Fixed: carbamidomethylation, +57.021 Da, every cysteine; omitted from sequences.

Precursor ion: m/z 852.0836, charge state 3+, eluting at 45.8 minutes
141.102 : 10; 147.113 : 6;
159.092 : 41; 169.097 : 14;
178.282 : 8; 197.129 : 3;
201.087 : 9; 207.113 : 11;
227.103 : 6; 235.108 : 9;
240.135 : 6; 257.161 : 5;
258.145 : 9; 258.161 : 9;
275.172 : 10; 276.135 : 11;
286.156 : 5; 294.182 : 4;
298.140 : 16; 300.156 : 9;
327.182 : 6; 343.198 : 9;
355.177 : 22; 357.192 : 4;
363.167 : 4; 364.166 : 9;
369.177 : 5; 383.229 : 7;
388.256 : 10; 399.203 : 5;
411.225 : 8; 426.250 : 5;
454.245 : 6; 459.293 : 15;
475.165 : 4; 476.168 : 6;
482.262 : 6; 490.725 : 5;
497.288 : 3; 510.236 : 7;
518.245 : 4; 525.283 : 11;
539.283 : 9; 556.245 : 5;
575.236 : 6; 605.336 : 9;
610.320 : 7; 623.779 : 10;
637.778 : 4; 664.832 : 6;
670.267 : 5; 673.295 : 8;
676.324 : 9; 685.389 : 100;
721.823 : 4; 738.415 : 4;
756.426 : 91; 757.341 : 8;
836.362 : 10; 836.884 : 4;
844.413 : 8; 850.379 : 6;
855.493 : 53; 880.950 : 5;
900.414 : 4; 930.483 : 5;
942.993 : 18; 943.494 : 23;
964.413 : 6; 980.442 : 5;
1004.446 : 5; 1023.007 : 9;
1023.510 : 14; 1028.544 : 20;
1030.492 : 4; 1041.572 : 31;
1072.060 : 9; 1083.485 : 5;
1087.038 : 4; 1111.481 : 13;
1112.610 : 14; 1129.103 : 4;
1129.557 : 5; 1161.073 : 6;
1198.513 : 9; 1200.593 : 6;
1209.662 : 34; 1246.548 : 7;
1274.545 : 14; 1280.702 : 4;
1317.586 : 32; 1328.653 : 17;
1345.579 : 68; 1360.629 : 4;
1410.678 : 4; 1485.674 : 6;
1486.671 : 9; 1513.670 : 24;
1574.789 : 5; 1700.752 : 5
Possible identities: {"FSFQCPGRMYAPAWVAPEALQK": "99%"}
Modifications: only the fixed ones | Neutral mass: 2553.229 Da | Residues whose order the peaks leave open: F1-S2, P6-R8, P17-E18
Fragment annotation: y(1) +K 147.113, y(2) +Q 275.172, y(3) +L 388.256, y(4) +A 459.293, y(6) +PE 685.389, y(6)^2 343.198, y(7) +A 756.426, y(8) +V 855.493, y(9) +W 1041.572, y(10) +A 1112.610, y(11) +P 1209.662, y(11)^2 605.336, y(12) +A 1280.702, y(17)^2 942.993, y(18)^2 +C 1023.007, y(19)^2 +Q 1087.038, b(2) +FS 235.108, b(4) +FQ 510.236, b(5) +C 670.267, b(8) +PGR 980.442, b(8)^2 490.725, b(9) +M 1111.481, b(9)^2 556.245, b(10) +Y 1274.545, b(10)^2 637.778, b(11) +A 1345.579, b(11)^2 673.295, b(12)^2 +P 721.823, b(13) +A 1513.670, b(13)^2 757.341, b(14)^2 +W 850.379, y(2)-H2O 257.161, y(2)-NH3 258.145, y(5)-NH3^2 286.156, y(7)-H2O 738.415, b(3)-H2O 364.166, a(2) 207.113, a(9) 1083.485, a(10) 1246.548, a(11) 1317.586, a(13) 1485.674, internal AP-CO 141.102, internal AP 169.097, internal EA 201.087, internal PE 227.103, internal APA 240.135, internal FQ 276.135, internal APE 298.140, internal PAW 355.177, internal AWV 357.192, internal SFQ 363.167, internal APEA 369.177, internal PEAL 411.225, internal PAWV 454.245, internal PAWVA 525.283, internal PEALQ 539.283, internal PGRMYA 676.324, W immonium 159.092, y(17)^2+i 943.494, y(18)^2+i 1023.510, a(13)+i 1486.671

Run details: Species in the dataset: Homo sapiens and Mus musculus. Recorded for this sample: genotype: JMJD5 wild type. Cleavage enzyme: trypsin. The instrument in this experiment was Orbitrap Fusion Lumos; ions were fragmented by HCD.